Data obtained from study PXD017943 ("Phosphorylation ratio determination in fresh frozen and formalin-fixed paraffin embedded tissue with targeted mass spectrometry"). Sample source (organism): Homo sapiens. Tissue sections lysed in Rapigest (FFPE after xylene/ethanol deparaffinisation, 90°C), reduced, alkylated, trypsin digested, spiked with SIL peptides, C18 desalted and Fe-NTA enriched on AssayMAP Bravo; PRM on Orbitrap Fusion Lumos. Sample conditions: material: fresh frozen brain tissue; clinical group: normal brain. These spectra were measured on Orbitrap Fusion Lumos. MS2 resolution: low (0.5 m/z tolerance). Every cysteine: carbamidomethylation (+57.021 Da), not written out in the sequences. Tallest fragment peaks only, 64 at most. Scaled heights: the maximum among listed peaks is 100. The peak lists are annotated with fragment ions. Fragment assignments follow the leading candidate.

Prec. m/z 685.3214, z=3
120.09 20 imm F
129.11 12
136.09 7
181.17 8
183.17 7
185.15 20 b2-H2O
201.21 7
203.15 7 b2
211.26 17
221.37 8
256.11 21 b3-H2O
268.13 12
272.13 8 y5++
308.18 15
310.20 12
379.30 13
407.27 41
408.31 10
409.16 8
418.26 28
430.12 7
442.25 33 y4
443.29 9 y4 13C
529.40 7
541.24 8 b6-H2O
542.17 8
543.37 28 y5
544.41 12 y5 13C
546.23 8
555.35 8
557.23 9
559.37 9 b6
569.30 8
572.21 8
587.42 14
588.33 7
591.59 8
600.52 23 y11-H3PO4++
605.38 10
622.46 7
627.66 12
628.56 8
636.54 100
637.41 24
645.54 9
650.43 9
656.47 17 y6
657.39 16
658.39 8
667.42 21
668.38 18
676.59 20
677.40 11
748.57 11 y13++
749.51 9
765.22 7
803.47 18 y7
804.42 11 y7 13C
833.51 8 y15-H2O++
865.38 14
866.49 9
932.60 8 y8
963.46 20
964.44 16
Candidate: DSAPSTPTS[Phospho]PTEFLTPGLR
Confidence: 70%
Lower-ranked matches: DSAPSTPTSPT[Phospho]EFLTPGLR, probability 25%
Species: Homo sapiens
Neutral mass: 2052.942 Da